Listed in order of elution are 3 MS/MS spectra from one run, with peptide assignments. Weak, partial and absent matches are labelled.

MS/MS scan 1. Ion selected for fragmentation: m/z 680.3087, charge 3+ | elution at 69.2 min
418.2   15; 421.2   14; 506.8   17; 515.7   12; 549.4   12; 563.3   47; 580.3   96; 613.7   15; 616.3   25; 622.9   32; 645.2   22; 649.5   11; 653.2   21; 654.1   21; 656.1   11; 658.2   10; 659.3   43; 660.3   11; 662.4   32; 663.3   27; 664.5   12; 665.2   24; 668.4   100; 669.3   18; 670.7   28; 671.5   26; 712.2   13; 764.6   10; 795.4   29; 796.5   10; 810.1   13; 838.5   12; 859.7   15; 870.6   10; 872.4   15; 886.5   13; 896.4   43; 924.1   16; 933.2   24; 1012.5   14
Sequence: [+57.0215]-SHFEQWGTLTDC[+57.0215]VVM[+15.9949]R
Probability correct: 0.30
Runners-up: SH[+57.0215]FEQWGTLTDC[+57.0215]VVM[+15.9949]R, 0.05
Observed mass: 2037.904 Da
Peak labels for the first candidate: y3 (421.2); b8(2+) (515.7); b9-H2O(2+) (563.3); b10(2+) (622.9); y5-H2O (662.4); b5-H2O or y11-H2O(2+) (668.4); y6 (795.4); y6+i (796.5); b13(2+) (810.1); b14(2+) (859.7); b6 (872.4); y7 (896.4); b15-H2O(2+) (924.1); b15(2+) (933.2)

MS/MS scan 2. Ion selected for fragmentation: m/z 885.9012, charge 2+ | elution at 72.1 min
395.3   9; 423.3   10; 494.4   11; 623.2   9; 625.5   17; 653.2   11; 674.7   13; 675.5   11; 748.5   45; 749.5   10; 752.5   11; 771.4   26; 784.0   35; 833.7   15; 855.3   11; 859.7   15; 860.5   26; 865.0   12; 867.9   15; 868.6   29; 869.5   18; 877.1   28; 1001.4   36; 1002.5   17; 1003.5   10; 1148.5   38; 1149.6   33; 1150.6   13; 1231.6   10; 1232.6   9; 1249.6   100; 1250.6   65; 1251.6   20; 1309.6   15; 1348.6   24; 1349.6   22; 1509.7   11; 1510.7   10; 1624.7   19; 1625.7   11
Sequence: GFAFVTFDDH[+57.0215]DTVDK
Probability correct: 0.55
Runners-up: GFAFVTFDDHD[+57.0215]TVDK, 0.20
Observed mass: 1769.788 Da
Peak labels for the first candidate: a4 (395.3); b4 (423.3); a5 (494.4); b6 (623.2); y10(2+) (625.5); y12(2+) (748.5); y6 (771.4); y13(2+) (784.0); precursor-H2O(2+) (877.1); y8 (1001.4); y8+i (1002.5); y9 (1148.5); y9+i (1149.6); y10-H2O (1231.6); y10-H2O+i (1232.6); y10 (1249.6); y10+i (1250.6); b11 (1309.6); y11 (1348.6); y11+i (1349.6); b13 (1509.7); b13+i (1510.7); b14 (1624.7); b14+i (1625.7)

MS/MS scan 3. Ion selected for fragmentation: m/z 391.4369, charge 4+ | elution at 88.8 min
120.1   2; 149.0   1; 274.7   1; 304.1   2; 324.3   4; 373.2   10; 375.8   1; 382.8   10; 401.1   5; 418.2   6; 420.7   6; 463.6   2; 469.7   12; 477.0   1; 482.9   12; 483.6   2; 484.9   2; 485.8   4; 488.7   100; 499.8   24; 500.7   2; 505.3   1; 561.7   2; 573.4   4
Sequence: no peptide assigned
Observed mass: 1561.718 Da

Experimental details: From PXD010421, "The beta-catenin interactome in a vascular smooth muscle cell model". The sample derives from Rattus norvegicus. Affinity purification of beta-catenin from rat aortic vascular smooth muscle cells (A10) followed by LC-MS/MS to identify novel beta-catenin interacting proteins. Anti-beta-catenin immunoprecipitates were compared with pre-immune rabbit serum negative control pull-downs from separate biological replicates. Sample conditions: strain: A10 (ATCC CRL-1476); material: aortic vascular smooth muscle cells; medium: high glucose DMEM with 10% fetal bovine serum; treatment: rabbit serum control pull-down; extract: immunoprecipitate eluate. Proteolysis was carried out with trypsin. Fragmentation was carried out by CID, with LTQ Orbitrap Elite as the instrument. The fragment scans are low resolution (about ±0.5 m/z).